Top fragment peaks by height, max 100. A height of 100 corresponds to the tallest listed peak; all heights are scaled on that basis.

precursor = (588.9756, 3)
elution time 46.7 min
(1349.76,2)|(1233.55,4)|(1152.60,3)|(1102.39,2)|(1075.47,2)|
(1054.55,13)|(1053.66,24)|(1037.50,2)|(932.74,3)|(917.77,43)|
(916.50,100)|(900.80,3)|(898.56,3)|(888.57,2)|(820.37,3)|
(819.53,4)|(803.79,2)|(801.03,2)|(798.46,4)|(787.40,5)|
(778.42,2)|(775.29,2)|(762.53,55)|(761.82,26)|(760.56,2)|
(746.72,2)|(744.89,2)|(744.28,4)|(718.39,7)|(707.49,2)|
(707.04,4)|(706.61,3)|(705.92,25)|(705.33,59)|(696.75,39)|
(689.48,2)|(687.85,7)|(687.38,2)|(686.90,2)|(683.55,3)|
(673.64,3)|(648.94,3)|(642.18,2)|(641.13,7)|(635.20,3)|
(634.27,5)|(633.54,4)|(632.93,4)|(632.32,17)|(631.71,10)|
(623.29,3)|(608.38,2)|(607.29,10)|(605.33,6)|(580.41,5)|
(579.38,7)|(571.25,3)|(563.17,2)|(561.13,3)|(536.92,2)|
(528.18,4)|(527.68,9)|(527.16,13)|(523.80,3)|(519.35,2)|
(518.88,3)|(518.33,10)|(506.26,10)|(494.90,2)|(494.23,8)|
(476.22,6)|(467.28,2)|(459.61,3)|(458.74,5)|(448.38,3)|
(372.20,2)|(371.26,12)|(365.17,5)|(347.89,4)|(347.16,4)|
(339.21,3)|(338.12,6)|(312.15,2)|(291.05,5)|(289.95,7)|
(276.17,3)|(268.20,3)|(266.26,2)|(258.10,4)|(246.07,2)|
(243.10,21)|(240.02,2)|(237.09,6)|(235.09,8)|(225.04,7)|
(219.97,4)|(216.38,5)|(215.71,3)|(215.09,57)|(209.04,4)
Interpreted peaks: y4 = 506.26; y5 = 605.33; y6 = 718.39; y7 = 819.53; y8 = 916.50; y8++ = 458.74; y9 = 1053.66; y9++ = 527.16; y10 = 1152.60; y12++ = 705.33; y13++ = 761.82; b2 = 243.10; y9-H2O++ = 518.33; b4-H2O = 467.28; a2 = 215.09; y11-NH3++ or y11-H2O++ = 632.32; y9 M+1 = 1054.55
Suggested sequence: EIIEQVHPTLVSEDR - 99%
Molecular formula: C76H125N21O27
Mass error: -0.2 ppm
Explained intensity: 45%
Bond coverage: 9 of 14
Stretches of unproven order: E1-I2, E4-Q5, S12-R15

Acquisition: Taxonomy: Arabidopsis thaliana. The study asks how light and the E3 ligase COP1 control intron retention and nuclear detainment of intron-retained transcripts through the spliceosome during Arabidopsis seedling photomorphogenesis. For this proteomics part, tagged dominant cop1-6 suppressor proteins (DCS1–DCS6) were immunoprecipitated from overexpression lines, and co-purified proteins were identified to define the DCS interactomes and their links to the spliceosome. Sample details: genotype: DCS5 overexpression (YFP tag); treatment: immunoprecipitation bait DCS5 (YFP tag). Cleaved with trypsin. Fragmentation by HCD; spectra measured on Orbitrap Fusion. Low-resolution MS/MS; allow 0.5 m/z on fragment masses.